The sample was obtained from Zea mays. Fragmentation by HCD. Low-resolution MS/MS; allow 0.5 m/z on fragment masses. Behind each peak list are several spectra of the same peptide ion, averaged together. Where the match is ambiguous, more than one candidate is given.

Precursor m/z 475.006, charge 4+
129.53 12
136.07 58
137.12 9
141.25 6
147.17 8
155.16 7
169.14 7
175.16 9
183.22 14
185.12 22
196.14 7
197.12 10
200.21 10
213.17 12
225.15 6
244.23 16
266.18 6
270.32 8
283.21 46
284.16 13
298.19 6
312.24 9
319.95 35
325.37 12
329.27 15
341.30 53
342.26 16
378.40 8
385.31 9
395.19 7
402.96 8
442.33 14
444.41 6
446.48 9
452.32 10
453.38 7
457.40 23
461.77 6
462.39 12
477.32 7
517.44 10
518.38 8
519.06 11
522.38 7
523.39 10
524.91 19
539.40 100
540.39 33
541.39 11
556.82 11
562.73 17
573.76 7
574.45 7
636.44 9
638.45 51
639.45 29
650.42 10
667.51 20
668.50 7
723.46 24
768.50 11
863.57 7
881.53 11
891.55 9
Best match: DPIGRPSPSVSHQPLGPR (prob. 0.99)
Modified residues: none
Elemental formula: C82H133N27O25
Monoisotopic mass: 1895.9966 Da
Residues the ladder does not order: D1-P2, G4-P6, P8-V10, Q13-P14, G16-P17
What each peak is: y1 (175.16) | a2 (185.12) | b2 (213.17) | a3 (298.19) | y3-NH3 (312.24) | y3 (329.27) | y7++ (402.96) | y4 (442.33) | y8++ (446.48) | y15+++ (524.91) | y5 or b5 (539.40) | y16+++ (562.73) | b6 (636.44) | y6-NH3 (650.42) | y6 (667.51) | y6 13C (668.50) | b7 (723.46) | y8 (891.55)